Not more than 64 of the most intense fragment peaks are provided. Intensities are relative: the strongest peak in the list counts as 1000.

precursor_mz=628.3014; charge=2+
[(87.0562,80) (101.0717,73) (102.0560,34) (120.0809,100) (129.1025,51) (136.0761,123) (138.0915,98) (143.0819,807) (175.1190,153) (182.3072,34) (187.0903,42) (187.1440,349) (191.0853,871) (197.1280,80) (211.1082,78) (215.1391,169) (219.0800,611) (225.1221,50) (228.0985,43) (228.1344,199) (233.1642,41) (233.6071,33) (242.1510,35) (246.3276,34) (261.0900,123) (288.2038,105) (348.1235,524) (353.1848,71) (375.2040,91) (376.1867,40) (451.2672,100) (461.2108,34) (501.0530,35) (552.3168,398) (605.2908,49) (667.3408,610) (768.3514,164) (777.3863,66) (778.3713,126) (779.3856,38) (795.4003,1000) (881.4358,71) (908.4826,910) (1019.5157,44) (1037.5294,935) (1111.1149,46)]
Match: SMELQDTYLR
Probability correct: 99%
Next best: none
Modified residues: none | Formula: C53H86N14O19S | Precursor error: -2.5 ppm | Bond coverage: 8 of 9 | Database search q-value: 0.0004 | Observed mass: 1254.588 Da | Order not shown by the fragments: S1-M2
Peak assignments: 101.0717 Imm-Q, 102.0560 Imm-E, 136.0761 Imm-Y, 175.1190 y1, 191.0853 a2, 219.0800 b2, 242.1510 internal LQ, 261.0900 internal ME, 288.2038 y2, 348.1235 b3, 451.2672 y3, 461.2108 b4, 552.3168 y4, 667.3408 y5, 777.3863 y6-H2O, 778.3713 y6-NH3, 795.4003 y6, 908.4826 y7, 1019.5157 y8-H2O, 1037.5294 y8

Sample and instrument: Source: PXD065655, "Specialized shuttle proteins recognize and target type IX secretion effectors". The material is from Flavobacterium johnsoniae. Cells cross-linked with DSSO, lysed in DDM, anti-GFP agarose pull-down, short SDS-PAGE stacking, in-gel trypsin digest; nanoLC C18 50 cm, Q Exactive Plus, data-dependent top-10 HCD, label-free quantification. Protease for the digest: trypsin. Measured on Q Exactive Plus. Fragment m/z values are singly charged equivalents where a charge could be assigned, and as recorded otherwise.